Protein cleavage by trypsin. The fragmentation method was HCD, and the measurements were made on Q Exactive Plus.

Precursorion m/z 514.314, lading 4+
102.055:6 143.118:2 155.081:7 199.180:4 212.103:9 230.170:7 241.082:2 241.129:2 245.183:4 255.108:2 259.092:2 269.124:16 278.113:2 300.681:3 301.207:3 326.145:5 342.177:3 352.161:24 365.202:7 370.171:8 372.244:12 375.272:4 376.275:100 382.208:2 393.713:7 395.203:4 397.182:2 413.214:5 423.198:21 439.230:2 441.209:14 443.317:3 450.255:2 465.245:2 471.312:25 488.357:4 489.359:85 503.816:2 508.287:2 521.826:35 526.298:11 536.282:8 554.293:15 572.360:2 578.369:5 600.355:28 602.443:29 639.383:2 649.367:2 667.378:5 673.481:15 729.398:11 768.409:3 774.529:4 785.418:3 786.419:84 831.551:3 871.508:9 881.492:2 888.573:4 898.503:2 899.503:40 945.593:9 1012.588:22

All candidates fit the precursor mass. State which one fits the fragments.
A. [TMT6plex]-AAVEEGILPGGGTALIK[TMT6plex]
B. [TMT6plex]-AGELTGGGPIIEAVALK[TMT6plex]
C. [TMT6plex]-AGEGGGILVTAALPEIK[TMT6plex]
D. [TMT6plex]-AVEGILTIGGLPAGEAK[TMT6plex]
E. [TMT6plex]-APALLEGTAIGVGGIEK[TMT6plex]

A: [TMT6plex]-AAVEEGILPGGGTALIK[TMT6plex]. Matched b and y fragment ions: 19 for A, 5 for B, 4 for C, 2 for D and 2 for E.

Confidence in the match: 0.90
Peak annotations:
102.055 imm. E
155.081 int. PG
212.103 int. PGG
230.170 cleaved tag
241.082 int. EE-H2O
245.183 y2++
259.092 int. EE
269.124 int. PGGG
301.207 b1
370.171 int. PGGGT
372.244 b2
376.275 y1
441.209 int. PGGGTA
443.317 a3
471.312 b3
489.359 y2
521.826 y9++
572.360 a4
578.369 y10++
600.355 b4
602.443 y3
673.481 y4
729.398 b5
768.409 b6-H2O
774.529 y5
786.419 b6
831.551 y6
871.508 a7
881.492 b7-H2O
888.573 y7
899.503 b7
945.593 y8
1012.588 b8